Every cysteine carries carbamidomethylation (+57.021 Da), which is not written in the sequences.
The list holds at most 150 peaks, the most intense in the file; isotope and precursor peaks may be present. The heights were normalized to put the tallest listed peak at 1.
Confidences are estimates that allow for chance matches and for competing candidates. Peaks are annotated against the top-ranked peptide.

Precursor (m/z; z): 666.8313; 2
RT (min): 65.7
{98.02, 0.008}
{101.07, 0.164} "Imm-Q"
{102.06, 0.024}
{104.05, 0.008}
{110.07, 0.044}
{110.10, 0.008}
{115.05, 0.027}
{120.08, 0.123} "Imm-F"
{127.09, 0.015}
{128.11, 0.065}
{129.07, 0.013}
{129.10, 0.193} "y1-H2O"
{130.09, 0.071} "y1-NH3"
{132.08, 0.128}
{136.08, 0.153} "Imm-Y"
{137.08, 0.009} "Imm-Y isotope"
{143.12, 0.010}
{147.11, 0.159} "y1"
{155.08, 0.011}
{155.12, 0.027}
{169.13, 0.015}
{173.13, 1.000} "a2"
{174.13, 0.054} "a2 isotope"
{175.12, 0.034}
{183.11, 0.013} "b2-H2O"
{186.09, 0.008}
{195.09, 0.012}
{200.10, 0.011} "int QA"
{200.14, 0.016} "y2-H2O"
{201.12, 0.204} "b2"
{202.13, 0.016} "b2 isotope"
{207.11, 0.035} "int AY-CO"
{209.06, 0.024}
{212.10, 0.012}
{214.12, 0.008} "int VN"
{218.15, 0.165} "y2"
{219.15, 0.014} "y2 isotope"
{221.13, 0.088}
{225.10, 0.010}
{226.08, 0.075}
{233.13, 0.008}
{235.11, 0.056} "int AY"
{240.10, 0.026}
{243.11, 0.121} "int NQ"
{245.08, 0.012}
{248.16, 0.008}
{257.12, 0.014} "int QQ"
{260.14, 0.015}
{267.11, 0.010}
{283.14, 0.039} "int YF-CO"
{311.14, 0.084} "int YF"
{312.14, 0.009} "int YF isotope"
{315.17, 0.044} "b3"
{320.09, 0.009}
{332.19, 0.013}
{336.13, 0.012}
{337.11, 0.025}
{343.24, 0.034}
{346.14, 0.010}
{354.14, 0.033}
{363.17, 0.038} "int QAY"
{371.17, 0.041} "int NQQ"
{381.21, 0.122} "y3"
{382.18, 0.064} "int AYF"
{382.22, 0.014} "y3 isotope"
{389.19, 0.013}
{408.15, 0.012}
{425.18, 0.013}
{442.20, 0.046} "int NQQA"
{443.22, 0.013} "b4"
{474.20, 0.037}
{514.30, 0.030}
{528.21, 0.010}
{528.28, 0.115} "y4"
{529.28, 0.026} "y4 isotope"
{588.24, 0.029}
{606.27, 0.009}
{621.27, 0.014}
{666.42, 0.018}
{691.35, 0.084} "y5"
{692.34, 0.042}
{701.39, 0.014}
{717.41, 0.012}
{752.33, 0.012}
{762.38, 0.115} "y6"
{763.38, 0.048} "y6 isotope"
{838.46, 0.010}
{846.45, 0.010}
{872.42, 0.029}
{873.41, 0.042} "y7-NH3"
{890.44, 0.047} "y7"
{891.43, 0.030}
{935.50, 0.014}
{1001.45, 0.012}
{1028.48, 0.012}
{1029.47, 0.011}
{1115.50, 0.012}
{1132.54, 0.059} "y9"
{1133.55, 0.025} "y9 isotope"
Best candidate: TVNQQAYFYAK
Probability: 99%
Competing matches: none close
Modified residues: none
Molecular formula: C62H89N15O18
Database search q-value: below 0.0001
Measured neutral mass: 1331.648 Da
Order not shown by the fragments: T1-V2

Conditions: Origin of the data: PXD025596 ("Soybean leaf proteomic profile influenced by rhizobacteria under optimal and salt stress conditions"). Biological source: Glycine max. Soybean seeds were inoculated with the rhizobacteria Rhizobium sp. SL42, Hydrogenophaga sp. SL48, or both, with or without Bradyrhizobium japonicum, and grown under optimal or 150 mM NaCl conditions. Leaf proteomes were compared between inoculated and control plants to study growth promotion and salt stress responses. The sample: material: leaf; setting: growth chamber, vermiculite; time: 28 days after planting. Enzymatic digestion was performed using trypsin. Data acquired on Q Exactive HF.